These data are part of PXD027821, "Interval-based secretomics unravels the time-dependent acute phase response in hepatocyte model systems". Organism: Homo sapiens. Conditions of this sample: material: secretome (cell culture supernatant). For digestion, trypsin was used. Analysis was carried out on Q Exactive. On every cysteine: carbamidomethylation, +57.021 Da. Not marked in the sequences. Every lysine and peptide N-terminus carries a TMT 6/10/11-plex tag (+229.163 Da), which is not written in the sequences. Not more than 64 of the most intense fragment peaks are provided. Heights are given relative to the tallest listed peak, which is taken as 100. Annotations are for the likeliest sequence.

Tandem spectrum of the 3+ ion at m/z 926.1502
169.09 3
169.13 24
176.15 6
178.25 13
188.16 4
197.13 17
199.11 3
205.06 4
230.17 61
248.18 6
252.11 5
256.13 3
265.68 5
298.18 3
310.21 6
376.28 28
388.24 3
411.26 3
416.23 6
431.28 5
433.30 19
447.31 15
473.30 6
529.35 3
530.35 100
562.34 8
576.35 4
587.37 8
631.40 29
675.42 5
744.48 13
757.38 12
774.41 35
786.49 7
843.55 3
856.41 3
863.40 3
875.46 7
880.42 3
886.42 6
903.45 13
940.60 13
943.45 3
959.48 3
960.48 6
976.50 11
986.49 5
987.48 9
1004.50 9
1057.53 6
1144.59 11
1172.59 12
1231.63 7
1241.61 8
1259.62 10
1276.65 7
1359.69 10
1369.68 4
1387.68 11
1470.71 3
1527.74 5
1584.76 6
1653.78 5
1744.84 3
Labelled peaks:
y1: 376.28
y2: 433.30
y3: 530.35
y3++: 265.68
y4: 631.40
y5: 744.48
y6: 843.55
y7: 940.60
b2: 473.30
b4: 774.41
b5: 903.45
b6: 1004.50
b8: 1172.59
b9: 1259.62
b10: 1387.68
b4-NH3: 757.38
b5-NH3: 886.42
b6-H2O: 986.49
b6-NH3: 987.48
b9-H2O: 1241.61
b10-H2O: 1369.68
b11-CH4SO: 1470.71
b12-CH4SO: 1527.74
b13-CH4SO: 1584.76
a5: 875.46
a6: 976.50
a8: 1144.59
a9: 1231.63
a10: 1359.69
int(PV-CO): 169.13
int(PV): 197.13
int(TP): 199.11
int(M(ox)G): 205.06
int(PAS): 256.13
int(TPV): 298.18
int(PVL): 310.21
int(TPVL): 411.26
whole tag: 230.17
Sequence: SRWDETPASQM(ox)GGSTPVLTPGK
Match probability: 99%
Modifications: oxidation on M11 | Formula: C114[13C]8H196N30[15N]2O39S | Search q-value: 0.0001 | Source protein: Splicing factor 3B subunit 1 (SF3B1, O75533) | Position in protein: 336-357 | Taxon: Homo sapiens | Order taken from the database: S1-R2, W3-D4, P7-A8, M11-T15